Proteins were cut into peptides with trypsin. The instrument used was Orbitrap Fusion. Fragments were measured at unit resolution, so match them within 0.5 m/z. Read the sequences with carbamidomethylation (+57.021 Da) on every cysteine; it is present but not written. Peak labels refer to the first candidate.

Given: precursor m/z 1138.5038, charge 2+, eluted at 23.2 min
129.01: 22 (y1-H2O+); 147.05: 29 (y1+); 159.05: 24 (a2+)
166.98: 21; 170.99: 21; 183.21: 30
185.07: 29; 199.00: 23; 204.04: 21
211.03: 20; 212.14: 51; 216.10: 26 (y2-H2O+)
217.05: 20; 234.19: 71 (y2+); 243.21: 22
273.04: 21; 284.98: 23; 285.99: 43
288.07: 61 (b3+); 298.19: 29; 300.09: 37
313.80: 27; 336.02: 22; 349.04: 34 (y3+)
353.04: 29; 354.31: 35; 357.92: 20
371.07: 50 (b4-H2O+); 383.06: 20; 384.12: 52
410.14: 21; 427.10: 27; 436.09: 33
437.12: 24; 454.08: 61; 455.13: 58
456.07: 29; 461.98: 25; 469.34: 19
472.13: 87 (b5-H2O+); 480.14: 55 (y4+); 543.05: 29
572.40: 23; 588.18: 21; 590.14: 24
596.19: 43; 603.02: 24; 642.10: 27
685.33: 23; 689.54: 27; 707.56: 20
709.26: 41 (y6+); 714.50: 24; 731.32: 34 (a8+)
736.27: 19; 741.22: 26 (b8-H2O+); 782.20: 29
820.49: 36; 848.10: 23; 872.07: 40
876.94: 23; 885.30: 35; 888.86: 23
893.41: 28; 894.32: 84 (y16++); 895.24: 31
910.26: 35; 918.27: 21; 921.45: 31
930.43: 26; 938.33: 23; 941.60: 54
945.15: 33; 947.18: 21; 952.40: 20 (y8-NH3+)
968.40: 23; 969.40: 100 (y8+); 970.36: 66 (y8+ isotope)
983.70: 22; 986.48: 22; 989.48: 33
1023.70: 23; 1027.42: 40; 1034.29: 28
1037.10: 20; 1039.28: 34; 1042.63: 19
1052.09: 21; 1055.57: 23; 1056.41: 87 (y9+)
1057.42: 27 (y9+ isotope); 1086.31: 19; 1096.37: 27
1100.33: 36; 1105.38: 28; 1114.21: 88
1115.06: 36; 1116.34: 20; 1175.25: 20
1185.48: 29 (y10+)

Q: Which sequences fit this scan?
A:
1) ADTTTPTANAFESPYTQMDSK, 99%